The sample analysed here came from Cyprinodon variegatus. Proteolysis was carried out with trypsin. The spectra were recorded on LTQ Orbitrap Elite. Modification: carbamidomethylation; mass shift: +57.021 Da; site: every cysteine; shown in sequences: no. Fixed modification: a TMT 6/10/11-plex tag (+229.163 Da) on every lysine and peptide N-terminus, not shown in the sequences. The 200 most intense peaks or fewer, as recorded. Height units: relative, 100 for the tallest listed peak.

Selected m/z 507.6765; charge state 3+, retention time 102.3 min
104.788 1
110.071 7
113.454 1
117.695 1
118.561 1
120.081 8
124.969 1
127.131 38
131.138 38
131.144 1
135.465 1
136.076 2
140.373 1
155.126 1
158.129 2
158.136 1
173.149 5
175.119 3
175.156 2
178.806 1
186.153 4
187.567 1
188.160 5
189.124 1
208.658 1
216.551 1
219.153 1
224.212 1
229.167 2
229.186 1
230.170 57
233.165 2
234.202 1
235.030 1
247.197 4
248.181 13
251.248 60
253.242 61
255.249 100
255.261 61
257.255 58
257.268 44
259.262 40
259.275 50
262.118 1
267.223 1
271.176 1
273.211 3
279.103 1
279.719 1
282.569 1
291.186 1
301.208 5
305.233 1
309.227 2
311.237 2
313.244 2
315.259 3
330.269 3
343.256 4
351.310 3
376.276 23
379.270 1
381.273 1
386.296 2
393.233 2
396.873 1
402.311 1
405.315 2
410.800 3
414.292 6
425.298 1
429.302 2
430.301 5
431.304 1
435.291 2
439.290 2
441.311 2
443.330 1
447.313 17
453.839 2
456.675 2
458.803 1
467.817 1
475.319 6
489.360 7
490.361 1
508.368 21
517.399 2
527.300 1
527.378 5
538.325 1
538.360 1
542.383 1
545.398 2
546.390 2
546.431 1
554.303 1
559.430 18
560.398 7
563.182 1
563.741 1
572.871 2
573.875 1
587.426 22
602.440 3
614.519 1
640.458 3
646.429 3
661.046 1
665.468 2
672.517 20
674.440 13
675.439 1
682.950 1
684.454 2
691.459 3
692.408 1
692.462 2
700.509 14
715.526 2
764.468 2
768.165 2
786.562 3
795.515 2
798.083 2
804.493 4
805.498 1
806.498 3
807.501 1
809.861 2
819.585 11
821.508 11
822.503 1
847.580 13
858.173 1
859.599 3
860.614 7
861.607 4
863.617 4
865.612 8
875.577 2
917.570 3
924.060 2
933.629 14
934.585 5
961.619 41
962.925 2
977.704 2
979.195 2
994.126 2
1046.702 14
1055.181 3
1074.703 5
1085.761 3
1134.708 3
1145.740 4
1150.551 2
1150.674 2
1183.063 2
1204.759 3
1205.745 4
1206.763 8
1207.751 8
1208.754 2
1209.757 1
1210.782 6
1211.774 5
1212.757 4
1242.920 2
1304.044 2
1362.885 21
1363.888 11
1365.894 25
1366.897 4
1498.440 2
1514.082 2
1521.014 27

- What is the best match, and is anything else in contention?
  KLFNLAK
P(correct): 0.99

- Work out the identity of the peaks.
  intact tag = 230.170, b4 = 961.619, reporter ion = 127.131, reporter ion = 131.138, precursor = 1521.014, y1 = 376.276, b1 = 587.426, a2 = 672.517, a1 = 559.430, y2 = 447.313, b2 = 700.509, a4 = 933.629, y4 = 674.440, b3 = 847.580, a3 = 819.585, y5 = 821.508, imm(F) = 120.081, y3 = 560.398, b5 = 1074.703, y6 = 934.585, y5-NH3 = 804.493, b6 = 1145.740, y6-NH3 = 917.570, y2-H2O = 429.302, y3-H2O = 542.383, y5-NH3 isotope = 805.498, reporter ion = 131.144, y4 isotope = 675.439

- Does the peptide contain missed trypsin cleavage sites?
  1: after K1.

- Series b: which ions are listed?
  b1, b2, b3, b4, b5 and b6.